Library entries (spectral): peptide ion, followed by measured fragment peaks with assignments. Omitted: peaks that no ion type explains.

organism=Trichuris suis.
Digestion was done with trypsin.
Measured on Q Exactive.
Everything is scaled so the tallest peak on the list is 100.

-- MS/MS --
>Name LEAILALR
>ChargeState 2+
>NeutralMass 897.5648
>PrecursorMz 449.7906
* 84.045:2 immonium E-H2O
* 86.097:100 immonium L/I
* 102.055:7 immonium E
* 112.088:2 immonium R-NH3
* 157.134:8 int(AI-CO)
* 158.093:3 y1-NH3
* 175.119:22 y1
* 185.129:7 int(AI)
* 199.181:2 int(IL-CO)
* 201.088:2 int(EA)
* 215.139:44 a2
* 227.176:2 int(IL)
* 243.134:33 b2
* 271.177:5 y2-NH3
* 288.203:13 y2
* 298.213:6 int(AIL)
* 314.171:13 b3
* 342.213:3 y3-NH3
* 359.241:10 y3
* 369.248:4 int(AILA)
* 455.296:2 y4-NH3
* 472.324:25 y4
* 585.408:12 y5
* 656.446:47 y6
* 767.475:2 y7-H2O
* 785.490:8 y7
ID confidence: 99%

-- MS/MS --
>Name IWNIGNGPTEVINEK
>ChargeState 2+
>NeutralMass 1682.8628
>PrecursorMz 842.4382
* 129.103:33 y1-H2O
* 130.087:10 y1-NH3
* 147.113:23 y1
* 159.092:36 immonium W
* 200.139:35 int(NI-CO)
* 228.135:17 int(NI)
* 244.093:6 int(NE)
* 258.144:13 y2-H2O
* 272.176:53 a2
* 276.155:12 y2
* 285.156:12 int(NIG)
* 300.171:100 b2
* 301.129:41 int(WN)
* 373.168:13 y3-NH3
* 386.218:7 a3
* 390.199:52 y3
* 414.214:95 b3
* 427.217:9 int(PTEV)
* 456.241:7 y8-H2O²⁺
* 471.234:6 int(WNIG)
* 503.282:43 y4
* 602.351:27 y5
* 929.495:24 y8
* 986.513:41 y9
* 1100.558:20 y10
* 1140.551:18 y11-NH3
* 1157.582:90 y11
* 1253.637:6 y12-NH3
* 1270.662:21 y12
* 1384.710:22 y13
ID confidence: 99%